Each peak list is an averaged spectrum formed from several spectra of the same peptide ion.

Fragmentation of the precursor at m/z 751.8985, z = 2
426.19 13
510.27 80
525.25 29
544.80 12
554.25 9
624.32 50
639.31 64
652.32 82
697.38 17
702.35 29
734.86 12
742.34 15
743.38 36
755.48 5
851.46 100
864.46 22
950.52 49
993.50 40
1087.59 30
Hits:
#1 VVGC(+57.02)HVVLEPHTR [99%]
PTMs: carbamidomethylation on C4 | Elemental formula: C65H107N21O18S | Bond coverage: 7 of 12
Identified fragments: 510.27 (y4) | 639.31 (y5) | 851.46 (y7) | 950.52 (y8) | 1087.59 (y9) | 624.32 (y10++) | 702.35 (y12++) | 652.32 (b6) | 864.46 (b8) | 993.50 (b9) | 743.38 (precursor-NH3++)

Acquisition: The sample material stems from Zea mays. Fragmentation = CID.